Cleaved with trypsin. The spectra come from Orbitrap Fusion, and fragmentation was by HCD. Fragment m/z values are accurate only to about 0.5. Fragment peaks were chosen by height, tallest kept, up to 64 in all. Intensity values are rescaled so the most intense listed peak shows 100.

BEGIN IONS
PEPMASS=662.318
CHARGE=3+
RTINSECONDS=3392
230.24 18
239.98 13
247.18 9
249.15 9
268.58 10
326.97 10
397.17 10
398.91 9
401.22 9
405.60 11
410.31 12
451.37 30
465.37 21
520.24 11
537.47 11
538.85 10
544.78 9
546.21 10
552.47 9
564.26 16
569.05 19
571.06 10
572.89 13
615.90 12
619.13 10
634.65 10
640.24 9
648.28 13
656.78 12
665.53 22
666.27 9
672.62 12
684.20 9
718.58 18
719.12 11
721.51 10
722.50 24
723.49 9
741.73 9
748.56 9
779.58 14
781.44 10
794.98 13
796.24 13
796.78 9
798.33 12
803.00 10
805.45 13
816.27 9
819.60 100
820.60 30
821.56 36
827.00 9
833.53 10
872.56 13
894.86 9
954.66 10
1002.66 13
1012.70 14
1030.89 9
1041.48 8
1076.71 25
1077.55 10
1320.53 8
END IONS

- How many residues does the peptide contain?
  17 residues in total.

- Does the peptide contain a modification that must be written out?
  No modification to report.

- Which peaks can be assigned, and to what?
  451.37 → y3 +YLR
665.53 → y5 +TI
722.50 → y6 +G
819.60 → y7 +P
410.31 → y7^2+
1076.71 → y9 +EQ
538.85 → y9^2+
230.24 → b2 +ND
656.78 → precursor-18^3+
723.49 → y6 iso1
820.60 → y7 iso1
1077.55 → y9 iso1

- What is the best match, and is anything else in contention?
  NDSGYQMIEQPGTIYLR
Confidence: high, 99%
Other contenders: none in contention

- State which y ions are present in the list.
  y3, y5, y6, y7 and y9.

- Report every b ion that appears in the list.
  b2.